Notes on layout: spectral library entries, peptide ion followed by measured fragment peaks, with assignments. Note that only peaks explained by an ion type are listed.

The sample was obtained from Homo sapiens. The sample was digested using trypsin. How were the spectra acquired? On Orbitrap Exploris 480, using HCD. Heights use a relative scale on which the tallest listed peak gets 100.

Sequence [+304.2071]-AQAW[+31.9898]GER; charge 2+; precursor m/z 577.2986
112.087 15 imm. R-NH3
158.092 29 y1-NH3
175.118 100 y1
286.151 9 y2-H2O
287.134 7 y2-NH3
304.161 8 y2
305.214 21 intact tag
344.156 9 y3-NH3
348.256 17 a1
361.182 38 y3
376.251 59 b1
476.314 26 a2
504.309 95 b2
547.351 26 a3
561.240 44 y4-H2O
562.223 52 y4-NH3
568.293 8 precursor-H2O^2
575.346 69 b3
632.278 14 y5-H2O
778.344 8 y6
793.414 8 b4
850.435 7 b5
Match confidence: 90%

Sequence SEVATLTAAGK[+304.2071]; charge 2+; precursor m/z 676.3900
143.118 5 internal VA-CO
145.097 5 internal AT-CO
155.081 6 internal AT-H2O
171.112 6 internal VA
173.092 13 internal AT
187.144 8 internal TL-CO
189.087 18 a2
197.128 6 internal TL-H2O
201.123 5 internal EV-CO
215.138 12 internal TL
217.081 60 b2
229.118 4 internal EV
254.149 17 internal VAT-H2O
272.160 7 internal VAT
298.139 6 b3-H2O
305.214 24 intact tag
316.150 45 b3
369.176 7 b4-H2O
387.187 13 b4
387.223 4 internal ATLT
451.319 43 y1
470.223 26 b5-H2O
488.235 9 b5
508.340 100 y2
579.377 94 y3
583.307 7 b6-H2O
650.414 71 y4
684.355 7 b7-H2O
733.453 5 y5-H2O
751.462 94 y5
864.544 24 y6
965.593 16 y7
Match confidence: 99%